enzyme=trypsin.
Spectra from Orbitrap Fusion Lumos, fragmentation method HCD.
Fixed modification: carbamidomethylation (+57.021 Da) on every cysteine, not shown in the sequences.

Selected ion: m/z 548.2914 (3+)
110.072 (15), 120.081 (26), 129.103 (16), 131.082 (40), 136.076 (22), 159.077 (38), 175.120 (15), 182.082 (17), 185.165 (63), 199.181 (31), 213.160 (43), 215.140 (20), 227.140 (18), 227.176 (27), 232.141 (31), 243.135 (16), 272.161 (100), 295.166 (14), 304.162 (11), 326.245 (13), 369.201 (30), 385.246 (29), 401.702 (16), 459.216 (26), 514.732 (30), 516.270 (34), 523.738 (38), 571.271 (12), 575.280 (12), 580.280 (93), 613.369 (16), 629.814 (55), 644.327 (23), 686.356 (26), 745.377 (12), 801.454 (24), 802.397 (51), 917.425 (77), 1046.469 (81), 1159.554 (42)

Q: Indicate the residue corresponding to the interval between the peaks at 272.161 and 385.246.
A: The observed gap, 113.085, agrees with the residue mass of leucine or isoleucine (L/I), 113.084.

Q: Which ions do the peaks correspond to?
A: 110.072 = H immonium, 120.081 = F immonium, 131.082 = a2, 159.077 = b2, 175.120 = y1, 185.165 = int LV-CO, 199.181 = int LL-CO, 213.160 = int LV, 215.140 = int LE-CO, 227.176 = int LL, 232.141 = y2, 243.135 = int LE, 272.161 = b3, 326.245 = int LLV, 369.201 = y3, 385.246 = b4, 401.702 = y7++, 459.216 = y8++, 514.732 = y9-H2O++, 516.270 = y4, 523.738 = y9++, 571.271 = y10-H2O++, 580.280 = y10++, 629.814 = y11++, 644.327 = y5, 686.356 = y12++, 745.377 = y6, 802.397 = y7, 917.425 = y8, 1046.469 = y9, 1159.554 = y10

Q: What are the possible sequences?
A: SALLVLEDGTQFHGR - firm, 99%

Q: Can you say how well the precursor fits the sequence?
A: Calculation gives m/z 548.2898, hence an error of +3.0 ppm.

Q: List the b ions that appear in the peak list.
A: b2, b3 and b4.